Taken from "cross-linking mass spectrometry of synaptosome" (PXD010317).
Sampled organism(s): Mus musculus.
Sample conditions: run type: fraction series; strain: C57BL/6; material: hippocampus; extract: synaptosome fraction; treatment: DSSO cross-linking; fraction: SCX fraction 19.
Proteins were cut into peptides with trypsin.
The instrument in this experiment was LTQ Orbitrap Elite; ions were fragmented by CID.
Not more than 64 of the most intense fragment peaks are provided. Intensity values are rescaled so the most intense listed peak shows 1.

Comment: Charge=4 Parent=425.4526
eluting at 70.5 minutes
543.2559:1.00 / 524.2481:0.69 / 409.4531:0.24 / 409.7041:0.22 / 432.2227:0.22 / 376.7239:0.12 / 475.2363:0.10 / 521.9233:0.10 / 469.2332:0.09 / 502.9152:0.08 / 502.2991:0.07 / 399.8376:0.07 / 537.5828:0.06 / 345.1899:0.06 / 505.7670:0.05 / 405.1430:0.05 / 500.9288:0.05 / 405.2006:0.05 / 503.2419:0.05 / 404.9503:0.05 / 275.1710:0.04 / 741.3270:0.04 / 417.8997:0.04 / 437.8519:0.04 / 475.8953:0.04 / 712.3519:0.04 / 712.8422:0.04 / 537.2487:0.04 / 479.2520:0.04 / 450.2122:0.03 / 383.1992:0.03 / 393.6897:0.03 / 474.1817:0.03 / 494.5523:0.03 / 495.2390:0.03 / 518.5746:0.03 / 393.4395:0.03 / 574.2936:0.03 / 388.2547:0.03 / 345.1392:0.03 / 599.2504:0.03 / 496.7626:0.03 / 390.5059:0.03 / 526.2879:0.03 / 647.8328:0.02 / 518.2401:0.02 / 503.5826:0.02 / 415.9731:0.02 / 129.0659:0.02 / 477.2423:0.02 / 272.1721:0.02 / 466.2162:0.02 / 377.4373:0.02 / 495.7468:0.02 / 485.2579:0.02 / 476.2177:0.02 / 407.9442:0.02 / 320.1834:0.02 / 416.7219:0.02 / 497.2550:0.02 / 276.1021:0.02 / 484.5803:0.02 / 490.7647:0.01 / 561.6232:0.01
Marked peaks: 275.17 [y3], 388.25 [y4], 502.30 [y5], 320.18 [y6(2+)], 376.72 [y7(2+)], 505.77 [y9(2+)], 574.29 [y10(2+)], 383.20 [y10(3+)], 647.83 [y11(2+)], 432.22 [y11(3+)], 712.35 [y12(2+)], 475.24 [y12(3+)], 524.25 [y13(3+)], 393.44 [y13(4+)], 543.26 [y14(3+)], 129.07 [b2], 276.10 [b3], 405.14 [b4], 345.14 [b6(2+)], 474.18 [b8(2+)], 599.25 [b10(2+)], 399.84 [b10(3+)], 437.85 [b11(3+)], 741.33 [b13(2+)], 494.55 [b13(3+)], 496.76 [y9-H2O(2+)], 497.26 [y9-NH3(2+)], 409.45 [precursor-CH4SO(4+)], 393.69 [y13(4+) 13C], 409.70 [precursor-CH4SO(4+) 13C]
Putative peptide: AGM[Oxidation]EFHEELHNLGAK, very strong, 99%
Monoisotopic mass: 1697.7832 Da
Precursor error: -1.1 ppm
Intensity explained: 74%
From protein: Inactive phospholipase C-like protein 1 (Plcl1, Q3USB7)
Protein positions: 999-1013
Neutral mass: 1697.781 Da